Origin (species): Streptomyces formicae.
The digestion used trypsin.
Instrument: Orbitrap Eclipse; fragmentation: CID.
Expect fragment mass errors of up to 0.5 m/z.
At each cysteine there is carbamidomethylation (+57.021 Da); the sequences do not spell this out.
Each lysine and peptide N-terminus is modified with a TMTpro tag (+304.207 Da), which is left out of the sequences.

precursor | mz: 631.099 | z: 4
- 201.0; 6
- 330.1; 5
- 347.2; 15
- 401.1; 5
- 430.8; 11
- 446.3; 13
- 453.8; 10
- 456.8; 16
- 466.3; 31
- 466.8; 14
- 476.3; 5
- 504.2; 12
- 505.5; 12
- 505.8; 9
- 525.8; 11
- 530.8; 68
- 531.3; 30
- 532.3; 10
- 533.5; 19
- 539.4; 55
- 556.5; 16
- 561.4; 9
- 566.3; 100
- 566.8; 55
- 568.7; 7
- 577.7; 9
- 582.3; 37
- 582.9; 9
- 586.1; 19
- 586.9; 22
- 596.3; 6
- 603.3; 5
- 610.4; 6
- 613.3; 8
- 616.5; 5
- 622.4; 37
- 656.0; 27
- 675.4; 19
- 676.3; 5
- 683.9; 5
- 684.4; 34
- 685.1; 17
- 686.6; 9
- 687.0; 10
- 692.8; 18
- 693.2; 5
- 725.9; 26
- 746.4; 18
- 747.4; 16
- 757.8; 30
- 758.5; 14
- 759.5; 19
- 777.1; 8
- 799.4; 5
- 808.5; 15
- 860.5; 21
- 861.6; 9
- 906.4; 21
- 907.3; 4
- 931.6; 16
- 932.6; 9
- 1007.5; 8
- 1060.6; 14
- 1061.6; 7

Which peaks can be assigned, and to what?
347.2  y3 +TAR
446.3  y4 +V
561.4  y5 +D
675.4  y6 +N
746.4  y7 +A
906.4  y8 +C
453.8  y8++
1007.5  y9 +T
504.2  y9++
577.7  y10++ +F
476.3  b3++ +VKD
525.8  b4++ +V
582.3  b5++ +I
656.0  b6++ +F
684.4  b7++ +G
757.8  b8++ +F
330.1  y3-NH3
568.7  y10-H2O++
799.4  b9-H2O++
808.5  b9++ or a2
676.3  y6 iso1
907.3  y8 iso1

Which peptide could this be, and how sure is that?
VKDVIFGFTCANDVTAR [99%]

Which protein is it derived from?
5-carboxymethyl-2-hydroxymuconate delta-isomerase (KY5_5724, A0A291QGK8), residues 132 to 148.